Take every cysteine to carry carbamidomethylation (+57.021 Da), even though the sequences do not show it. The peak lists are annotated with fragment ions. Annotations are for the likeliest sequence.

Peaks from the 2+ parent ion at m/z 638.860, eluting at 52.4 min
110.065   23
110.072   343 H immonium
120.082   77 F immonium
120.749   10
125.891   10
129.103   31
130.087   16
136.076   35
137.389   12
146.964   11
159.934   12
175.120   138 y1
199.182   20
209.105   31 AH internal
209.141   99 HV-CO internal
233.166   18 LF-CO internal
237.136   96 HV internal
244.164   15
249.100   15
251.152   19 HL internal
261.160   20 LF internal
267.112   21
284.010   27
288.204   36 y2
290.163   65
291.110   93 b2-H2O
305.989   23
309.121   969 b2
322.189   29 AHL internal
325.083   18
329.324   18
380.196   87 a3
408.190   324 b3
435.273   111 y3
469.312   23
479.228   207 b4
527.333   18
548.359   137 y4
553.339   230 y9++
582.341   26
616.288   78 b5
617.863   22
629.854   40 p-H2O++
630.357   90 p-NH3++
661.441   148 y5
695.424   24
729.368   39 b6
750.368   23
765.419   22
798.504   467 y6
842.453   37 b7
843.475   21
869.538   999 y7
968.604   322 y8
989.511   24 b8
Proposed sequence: [+42.0106]-EHVAHLLFLR
How sure: 0.90
Elemental formula: C60H93N17O14 | Theoretical neutral mass: 1275.7088 Da | Protein: Alpha-1-acid glycoprotein 2 (ORM2, P19652) | Residues: 114-123 | Measured neutral mass: 1275.705 Da | Order not fixed by the main ion series: none

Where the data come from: Species: Homo sapiens. The digest was prepared with trypsin. The spectra were recorded with HCD fragmentation.